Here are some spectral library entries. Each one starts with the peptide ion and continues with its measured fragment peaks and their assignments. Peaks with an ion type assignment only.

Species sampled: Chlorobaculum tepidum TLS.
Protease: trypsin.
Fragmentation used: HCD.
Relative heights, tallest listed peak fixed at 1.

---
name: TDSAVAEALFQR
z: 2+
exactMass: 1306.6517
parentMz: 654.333
m_z: [189.087,201.087,217.082,240.135,256.093,258.145,272.124,274.104,276.135,286.104,286.152,303.178,304.114,347.157,357.141,373.173,375.152,385.209,433.220,446.226,450.247,456.210,474.221,563.331,634.368,745.399,763.411,817.427,834.448,933.516,1004.554,1091.585,1206.612]
I: [0.08,0.03,0.21,0.02,0.05,0.05,0.03,0.03,0.02,0.24,0.04,0.03,0.15,0.02,0.24,0.02,0.12,0.02,0.04,0.03,0.12,0.04,0.04,0.11,0.30,0.02,0.33,0.03,1.00,0.44,0.14,0.19,0.02]
ion: ["a2","AE internal","b2","SAV-H2O internal","DSA-H2O internal","SAV internal","AEA internal","DSA internal","FQ internal","b3-H2O","y2-NH3","y2","b3","a4","b4-H2O","DSAV internal","b4","AEAL internal","y3-NH3","a5","y3","b5-H2O","b5","y4","y5","y6-H2O","y6","y7-NH3","y7","y8","y9","y10","y11"]
Assignment confidence: 0.99

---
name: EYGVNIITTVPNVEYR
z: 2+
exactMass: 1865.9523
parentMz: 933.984
m_z: [200.139,212.103,214.118,228.134,265.118,271.140,275.102,293.114,311.171,332.124,338.182,350.135,384.225,431.193,434.204,440.214,467.225,545.236,546.222,563.247,603.278,658.320,760.363,777.389,876.457,977.505,1078.553,1191.637,1304.722,1418.764,1419.765]
I: [0.16,0.15,0.09,0.13,0.18,0.21,0.37,0.07,0.11,0.08,0.31,0.17,0.07,0.17,0.07,0.11,0.06,0.10,0.08,0.05,0.07,0.18,0.18,0.85,0.24,0.33,1.00,0.96,0.22,0.31,0.31]
ion: ["NI-CO internal","PN internal","VN internal","NI internal","a2","GVN internal","b2-H2O","b2","VPN internal","b3-H2O","y2","b3","GVNI internal","b4-H2O","YGVN internal","PNVE internal","y3","b5-H2O","b5-NH3","b5","PNVEY internal","b6-H2O","y6-NH3","y6","y7","y8","y9","y10","y11","y12","y12 isotope"]
Assignment confidence: 0.99

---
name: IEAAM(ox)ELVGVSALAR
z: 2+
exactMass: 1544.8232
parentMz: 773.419
m_z: [215.139,219.079,243.134,246.156,272.124,277.085,290.117,314.171,348.122,385.208,390.170,419.160,430.278,461.208,468.246,517.310,532.245,597.288,616.378,661.287,673.400,885.551,996.583,1014.594,1097.631,1161.629,1168.669,1232.668,1239.706,1303.703]
I: [0.23,0.07,0.39,0.07,0.04,0.14,0.08,0.25,0.12,0.06,0.10,0.14,0.07,0.06,0.05,0.27,0.09,0.05,0.13,0.07,1.00,0.45,0.05,0.47,0.22,0.12,0.15,0.07,0.16,0.06]
ion: ["a2","AM(ox) internal","b2","y2","EAA internal","M(ox)E internal","AAM(ox) internal","b3","AM(ox)E internal","b4","M(ox)EL internal","EAAM(ox) internal","y4","AM(ox)EL internal","b5-CH4SO","y5","b5","b6-CH4SO","y6","b6","y7","y9","y10-H2O","y10","y11-CH4SO","y11","y12-CH4SO","y12","y13-CH4SO","y13"]
Assignment confidence: 0.99

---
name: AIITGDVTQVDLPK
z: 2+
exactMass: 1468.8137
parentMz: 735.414
m_z: [185.128,187.144,197.128,215.139,226.155,230.114,244.166,274.103,298.213,329.183,343.161,357.250,373.172,387.188,399.261,444.210,472.278,571.346,699.407,800.452,899.519,1014.545,1071.568,1172.615,1285.705,1286.701]
I: [1.00,0.23,0.09,0.32,0.09,0.17,0.67,0.18,0.17,0.10,0.10,0.26,0.13,0.12,0.08,0.16,0.21,0.16,0.09,0.35,0.16,0.15,0.62,0.72,0.15,0.15]
ion: ["b2","IT-CO internal","IT-H2O internal","IT internal","y2-H2O","TQ internal","y2","TGD internal","b3","VTQ internal","QVD internal","y3","TGDV internal","ITGD internal","b4","DVTQ internal","y4","y5","y6","y7","y8","y9","y10","y11","y12","y12 isotope"]
Assignment confidence: 0.99

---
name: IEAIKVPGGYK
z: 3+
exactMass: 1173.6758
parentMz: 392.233
m_z: [183.076,185.129,197.128,201.087,212.103,215.139,228.171,242.186,243.134,261.140,292.165,310.176,314.171,341.255,367.198,374.722,375.167,412.292,424.219,466.782,521.272,531.303,620.340,748.434,861.519]
I: [0.05,0.02,0.03,0.11,0.15,0.26,0.02,0.08,0.21,0.08,0.02,0.07,0.15,0.02,0.08,0.04,0.16,0.06,0.21,0.02,1.00,0.02,0.24,0.17,0.03]
ion: ["EA-H2O internal","AI internal","VP internal","EA internal","PGG internal","a2","KV internal","IK internal","b2","y5++","y2-H2O","y2","b3","IKV internal","y3","y7++","PGGY internal","AIKV internal","y4","y9++","y5","y10++","y6","y7","y8"]
Assignment confidence: 0.99

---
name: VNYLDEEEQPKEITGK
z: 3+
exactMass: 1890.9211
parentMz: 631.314
m_z: [186.124,197.092,204.134,214.119,217.082,226.155,229.118,241.082,245.077,250.119,259.093,278.114,305.182,374.120,377.183,392.182,418.266,468.282,503.163,547.309,569.330,579.805,635.320,644.326,701.839,758.381,772.457,839.913,882.504,883.490,896.934,900.516,1029.557,1158.600,1287.647,1402.670]
I: [0.21,0.31,0.30,0.80,0.10,0.13,0.11,0.10,0.26,0.25,0.11,0.14,0.40,0.17,0.16,0.10,0.19,0.13,0.13,0.12,0.16,0.12,0.13,0.15,0.63,0.39,1.00,0.27,0.10,0.22,0.11,0.12,0.26,0.16,0.09,0.25]
ion: ["a2","b2-NH3","y2","b2","DE-CO internal","PK internal","LD internal","EE-H2O internal","DE internal","NY-CO internal","EE internal","NY internal","y3","DEE internal","b3","YLD internal","y4","PKEI internal","DEEE internal","y5","PKEIT internal","y10++","y11-H2O++","y11++","y12++","y13++","y7","y14++","y8-H2O","y8-NH3","y15++","y8","y9","y10","y11","y12"]
Assignment confidence: 0.99